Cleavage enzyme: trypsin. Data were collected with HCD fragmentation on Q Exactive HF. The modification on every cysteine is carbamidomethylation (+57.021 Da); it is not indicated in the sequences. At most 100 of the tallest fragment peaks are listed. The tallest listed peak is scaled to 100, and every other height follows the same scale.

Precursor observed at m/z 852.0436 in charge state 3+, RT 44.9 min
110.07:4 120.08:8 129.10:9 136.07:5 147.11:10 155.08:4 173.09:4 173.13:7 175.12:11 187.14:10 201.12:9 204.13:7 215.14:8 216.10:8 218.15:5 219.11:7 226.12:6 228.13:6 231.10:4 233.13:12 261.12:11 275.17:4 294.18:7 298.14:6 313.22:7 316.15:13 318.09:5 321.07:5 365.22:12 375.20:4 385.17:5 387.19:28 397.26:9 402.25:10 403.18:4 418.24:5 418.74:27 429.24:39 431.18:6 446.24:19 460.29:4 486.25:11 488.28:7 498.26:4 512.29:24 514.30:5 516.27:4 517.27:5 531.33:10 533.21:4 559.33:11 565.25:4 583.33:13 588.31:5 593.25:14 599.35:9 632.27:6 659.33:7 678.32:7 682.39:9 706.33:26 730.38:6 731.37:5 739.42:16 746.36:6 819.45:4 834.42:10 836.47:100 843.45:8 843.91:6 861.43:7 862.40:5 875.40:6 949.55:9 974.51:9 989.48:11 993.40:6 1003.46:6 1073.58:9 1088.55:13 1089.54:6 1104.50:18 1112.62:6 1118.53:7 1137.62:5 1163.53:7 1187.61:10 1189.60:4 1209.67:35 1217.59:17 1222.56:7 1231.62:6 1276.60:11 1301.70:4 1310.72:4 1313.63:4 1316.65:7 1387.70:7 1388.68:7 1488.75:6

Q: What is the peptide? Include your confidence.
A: ISDDFGECCCTPYLPGGLHSLR
Certainty: secure
Also possible: nothing close

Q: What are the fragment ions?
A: y_8+ 836.47 | y_11+ 1209.67 | y_8++ 418.74 | y_4+ 512.29 | y_7+ 739.42 | b_3+ 316.15 | y_1+ 175.12 | b_2+ 201.12 | y_9+ 949.55 | y_6+ 682.39 | immonium F 120.08 | a_2+ 173.13 | b_3-H2O+ 298.14 | y_10+ 1112.62 | b_4+ 431.18 | internal-GGL 228.13 | immonium Y 136.07 | internal-SDD 318.09 | a_4+ 403.18 | y_12+ 1310.72 | immonium H 110.07
Apparently also in the isolation window: KDCEVVMMIGLPGAGK [z=2] - y_1+ 147.11 | y_2+ 204.13 | y_3+ 275.17 | y_5+ 429.24 | y_7+ 599.35 | b_5+ 632.27 | y_10+ 974.51 | y_11+ 1073.58 | b_10+ 1163.53 | b_11+ 1276.60 | y_13+ 1301.70